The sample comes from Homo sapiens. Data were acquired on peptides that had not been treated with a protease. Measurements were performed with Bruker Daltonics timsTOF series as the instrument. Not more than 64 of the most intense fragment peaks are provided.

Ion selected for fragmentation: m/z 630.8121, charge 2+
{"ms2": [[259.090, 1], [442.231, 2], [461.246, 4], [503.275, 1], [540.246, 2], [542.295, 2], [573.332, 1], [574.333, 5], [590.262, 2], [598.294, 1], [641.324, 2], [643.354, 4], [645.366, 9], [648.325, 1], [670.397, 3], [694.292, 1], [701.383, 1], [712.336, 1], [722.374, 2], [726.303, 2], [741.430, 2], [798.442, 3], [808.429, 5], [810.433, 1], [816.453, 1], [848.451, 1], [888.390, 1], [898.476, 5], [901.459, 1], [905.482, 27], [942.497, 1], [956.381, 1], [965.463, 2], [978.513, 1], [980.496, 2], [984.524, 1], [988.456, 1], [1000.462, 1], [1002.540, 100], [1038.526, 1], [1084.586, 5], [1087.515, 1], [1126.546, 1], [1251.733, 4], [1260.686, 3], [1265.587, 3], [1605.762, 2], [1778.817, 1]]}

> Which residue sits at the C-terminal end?
Tryptophan [W].

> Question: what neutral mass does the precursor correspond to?
Subtract 1.00728 from the m/z and multiply the result by 2: 1259.610 Da.

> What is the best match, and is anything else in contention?
EEPPYAIKAGW - confident, 99%

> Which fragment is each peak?
461.246: y(4), 574.333: y(5) +I, 645.366: y(6) +A, 808.429: y(7) +Y, 905.482: y(8) +P, 1002.540: y(9) +P, 259.090: b(2) +EE, 1038.526: b(10)-H2O, 542.295: int. PPYAI, 573.332: int. PYAIK, 670.397: int. PPYAIK

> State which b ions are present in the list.
b2.